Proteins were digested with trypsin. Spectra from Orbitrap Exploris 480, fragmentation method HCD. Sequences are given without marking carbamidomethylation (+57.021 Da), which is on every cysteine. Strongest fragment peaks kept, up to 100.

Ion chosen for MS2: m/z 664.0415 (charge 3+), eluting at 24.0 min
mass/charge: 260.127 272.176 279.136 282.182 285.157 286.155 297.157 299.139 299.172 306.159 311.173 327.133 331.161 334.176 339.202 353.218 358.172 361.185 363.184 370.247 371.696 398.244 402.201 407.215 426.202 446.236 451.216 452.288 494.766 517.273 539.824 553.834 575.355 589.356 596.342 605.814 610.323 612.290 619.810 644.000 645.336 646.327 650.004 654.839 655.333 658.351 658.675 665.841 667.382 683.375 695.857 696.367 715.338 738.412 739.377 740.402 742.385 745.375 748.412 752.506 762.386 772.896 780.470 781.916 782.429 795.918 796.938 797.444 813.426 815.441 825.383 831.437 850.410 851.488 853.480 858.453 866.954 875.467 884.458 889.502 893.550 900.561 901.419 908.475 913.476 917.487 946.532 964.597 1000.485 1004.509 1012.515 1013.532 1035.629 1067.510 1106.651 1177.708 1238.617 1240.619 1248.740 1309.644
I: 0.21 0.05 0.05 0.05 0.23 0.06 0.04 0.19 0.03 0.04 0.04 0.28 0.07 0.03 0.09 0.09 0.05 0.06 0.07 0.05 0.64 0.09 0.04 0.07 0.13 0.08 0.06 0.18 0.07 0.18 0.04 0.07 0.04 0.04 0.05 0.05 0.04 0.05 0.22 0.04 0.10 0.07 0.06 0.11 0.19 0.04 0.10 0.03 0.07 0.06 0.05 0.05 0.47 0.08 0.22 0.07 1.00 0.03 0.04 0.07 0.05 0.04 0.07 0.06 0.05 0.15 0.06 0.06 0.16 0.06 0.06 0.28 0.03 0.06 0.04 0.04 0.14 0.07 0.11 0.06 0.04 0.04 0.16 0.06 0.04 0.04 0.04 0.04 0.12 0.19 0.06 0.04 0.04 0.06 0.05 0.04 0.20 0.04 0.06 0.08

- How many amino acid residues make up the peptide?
  Residues: 20.

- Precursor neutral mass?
  The neutral mass is 1989.103 Da, from (m/z − 1.00728) × 3.

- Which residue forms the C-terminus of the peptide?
  Arginine, written R.

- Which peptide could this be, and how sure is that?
  VNAIIKLPEGAAAPQAAEAR, probability 99%

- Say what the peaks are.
  742.385 -> y7, 371.696 -> y7++, 285.157 -> b3, 619.810 -> y13++, 1238.617 -> y13, 517.273 -> y5, 813.426 -> y8, 426.202 -> internal-PEGAA, 884.458 -> y9, 645.336 -> y6, 398.244 -> b4, 446.236 -> y4, 740.402 -> y15++, 407.215 -> y8++, 363.184 -> y7-NH3++, 752.506 -> b7, 553.834 -> b11++, 1012.515 -> y11, 797.444 -> y16++ M+1, 1248.740 -> b13, 796.938 -> y16++, 358.172 -> y3-NH3, 370.247 -> a4, 1106.651 -> b11, 297.157 -> internal-APQ, 589.356 -> b12++, 1177.708 -> b12, 1035.629 -> b10, 853.480 -> y17++, 311.173 -> internal-AAAP, 299.172 -> internal-NAI

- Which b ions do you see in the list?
  b3, b4, b7, b10, b11, b12 and b13.

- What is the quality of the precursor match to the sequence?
  The calculated m/z comes out at 664.0409, for an error of +1.0 ppm.